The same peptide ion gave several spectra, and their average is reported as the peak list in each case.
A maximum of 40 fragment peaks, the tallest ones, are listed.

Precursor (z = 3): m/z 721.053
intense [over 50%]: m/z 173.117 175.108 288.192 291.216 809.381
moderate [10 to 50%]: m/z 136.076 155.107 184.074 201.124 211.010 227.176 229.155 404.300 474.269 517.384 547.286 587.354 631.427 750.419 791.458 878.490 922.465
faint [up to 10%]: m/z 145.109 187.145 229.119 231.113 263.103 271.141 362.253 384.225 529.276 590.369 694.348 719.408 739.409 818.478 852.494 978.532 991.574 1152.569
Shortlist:
1. [iTRAQ4plex]-DSSLFDIFTLSC[Carbamidomethyl]NLLK[iTRAQ4plex]: high
Matched intensity: 53%
Peak labels: 145.109 tag ion | 201.124 int. SL | 227.176 int. LL | 229.119 int. DI | 263.103 int. FD | 291.216 y1 | 404.300 y2 | 517.384 y3 | 529.276 b4-H2O | 547.286 b4 | 631.427 y4 | 694.348 b5 | 791.458 y5 | 809.381 b6 | 878.490 y6 | 922.465 b7 | 991.574 y7 | 1152.569 b9-H2O

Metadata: The sample was sourced from Plasmodium falciparum. The method of fragmentation was HCD.